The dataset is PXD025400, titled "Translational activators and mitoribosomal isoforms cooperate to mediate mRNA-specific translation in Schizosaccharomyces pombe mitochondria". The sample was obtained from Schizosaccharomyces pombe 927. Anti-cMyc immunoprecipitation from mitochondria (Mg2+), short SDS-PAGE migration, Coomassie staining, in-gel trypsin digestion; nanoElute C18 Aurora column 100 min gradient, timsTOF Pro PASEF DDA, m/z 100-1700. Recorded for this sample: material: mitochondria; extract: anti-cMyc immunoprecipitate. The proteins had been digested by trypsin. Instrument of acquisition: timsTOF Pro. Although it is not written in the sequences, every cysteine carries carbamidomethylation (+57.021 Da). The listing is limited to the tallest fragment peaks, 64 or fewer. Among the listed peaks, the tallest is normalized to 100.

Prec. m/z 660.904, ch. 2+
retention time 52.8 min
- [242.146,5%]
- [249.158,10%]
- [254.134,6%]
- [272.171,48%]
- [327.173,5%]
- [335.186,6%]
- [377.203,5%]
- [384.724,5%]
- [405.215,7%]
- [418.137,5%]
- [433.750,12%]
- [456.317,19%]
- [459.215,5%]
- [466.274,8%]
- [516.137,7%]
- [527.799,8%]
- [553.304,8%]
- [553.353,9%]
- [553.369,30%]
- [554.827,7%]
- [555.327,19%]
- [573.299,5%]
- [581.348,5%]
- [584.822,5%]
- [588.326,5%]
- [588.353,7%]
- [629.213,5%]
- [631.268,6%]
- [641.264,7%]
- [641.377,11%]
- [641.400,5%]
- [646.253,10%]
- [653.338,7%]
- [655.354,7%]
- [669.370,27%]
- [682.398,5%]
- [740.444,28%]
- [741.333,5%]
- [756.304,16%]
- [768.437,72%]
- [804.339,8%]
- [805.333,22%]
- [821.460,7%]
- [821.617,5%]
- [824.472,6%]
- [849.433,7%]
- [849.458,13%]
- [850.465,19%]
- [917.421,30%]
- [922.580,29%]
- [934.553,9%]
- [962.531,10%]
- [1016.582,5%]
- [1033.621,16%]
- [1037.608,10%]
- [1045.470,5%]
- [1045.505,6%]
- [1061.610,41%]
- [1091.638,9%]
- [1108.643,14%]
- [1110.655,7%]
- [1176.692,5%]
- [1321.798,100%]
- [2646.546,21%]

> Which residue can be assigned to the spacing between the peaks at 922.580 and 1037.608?
A difference of 115.028 is observed; it matches aspartate (D), residue mass 115.027.

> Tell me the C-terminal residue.
Lysine (K)

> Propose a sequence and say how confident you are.
* LVADNRVPPVIK, probability 98%

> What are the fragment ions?
ion	m/z
y4	456.317
y5	553.369
y8	922.580
y9	1037.608
y10	1108.643
y10++	554.827
b6	669.370
b6++	335.186
b7	768.437
b7++	384.724
b9	962.531
b10	1061.610
a7	740.444

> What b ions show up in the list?
b6, b7, b9 and b10.